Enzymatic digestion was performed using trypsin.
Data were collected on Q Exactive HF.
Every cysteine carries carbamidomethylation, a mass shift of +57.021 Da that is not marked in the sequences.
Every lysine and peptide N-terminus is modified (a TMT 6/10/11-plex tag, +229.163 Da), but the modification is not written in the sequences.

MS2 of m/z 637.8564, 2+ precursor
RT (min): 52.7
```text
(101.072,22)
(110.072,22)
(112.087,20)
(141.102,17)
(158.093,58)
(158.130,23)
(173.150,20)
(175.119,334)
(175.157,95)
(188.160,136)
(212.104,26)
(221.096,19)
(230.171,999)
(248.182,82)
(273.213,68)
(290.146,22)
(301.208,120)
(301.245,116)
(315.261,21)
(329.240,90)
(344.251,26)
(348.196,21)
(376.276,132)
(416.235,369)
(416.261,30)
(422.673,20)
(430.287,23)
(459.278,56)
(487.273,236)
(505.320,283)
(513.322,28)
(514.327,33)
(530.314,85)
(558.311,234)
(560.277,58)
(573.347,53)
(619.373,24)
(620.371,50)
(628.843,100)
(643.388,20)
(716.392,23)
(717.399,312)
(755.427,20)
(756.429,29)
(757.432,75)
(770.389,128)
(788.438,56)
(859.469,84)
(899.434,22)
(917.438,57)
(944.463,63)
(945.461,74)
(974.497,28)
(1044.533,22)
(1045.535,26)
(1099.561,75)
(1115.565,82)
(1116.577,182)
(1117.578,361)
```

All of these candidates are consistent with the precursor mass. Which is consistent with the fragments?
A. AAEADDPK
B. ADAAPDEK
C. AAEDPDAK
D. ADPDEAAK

Candidate B, ADAAPDEK. Compare the matched b and y ions: 4 for A, 12 for B, 4 for C and 6 for D.

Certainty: 99%
Peak assignments:
  230.171 whole tag
  273.213 a1
  301.208 b1
  376.276 y1
  416.235 b2
  459.278 a3
  487.273 b3
  505.320 y2
  530.314 a4
  558.311 b4
  628.843 p-H2O^2
  717.399 y4
  770.389 b6
  788.438 y5
  859.469 y6
  899.434 b7
  974.497 y7